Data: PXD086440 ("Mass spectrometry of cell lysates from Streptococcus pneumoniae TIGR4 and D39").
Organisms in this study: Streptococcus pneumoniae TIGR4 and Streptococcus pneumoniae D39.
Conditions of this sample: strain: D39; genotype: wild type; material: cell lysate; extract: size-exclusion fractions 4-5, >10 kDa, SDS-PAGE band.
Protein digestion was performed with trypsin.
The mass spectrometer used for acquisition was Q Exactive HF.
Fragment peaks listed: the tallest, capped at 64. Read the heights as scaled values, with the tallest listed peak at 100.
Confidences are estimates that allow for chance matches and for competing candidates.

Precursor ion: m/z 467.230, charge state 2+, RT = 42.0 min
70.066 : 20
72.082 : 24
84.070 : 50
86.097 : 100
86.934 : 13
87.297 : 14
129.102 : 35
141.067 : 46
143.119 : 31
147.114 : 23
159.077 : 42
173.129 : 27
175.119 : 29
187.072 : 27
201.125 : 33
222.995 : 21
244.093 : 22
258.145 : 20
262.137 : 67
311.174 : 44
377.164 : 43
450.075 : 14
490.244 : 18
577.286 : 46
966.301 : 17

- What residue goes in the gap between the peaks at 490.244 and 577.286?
  Here the gap is 87.042, a match for serine (S) with its residue mass of 87.032.

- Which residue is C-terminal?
  Lysine, symbol K.

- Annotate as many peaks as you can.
  y1+ +K 147.11, y2+ +D 262.14, y3+ +D 377.16, y4+ +L 490.24, y5+ +S 577.29, b2+ +AD 187.07, b3+ +G 244.09, y1-H2O+ 129.10, a2+ 159.08, internal LS-CO 173.13, internal LS 201.13, internal GLS 258.15, imm(L/I) 86.10

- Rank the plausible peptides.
  1. ADGLSLDDK [99%]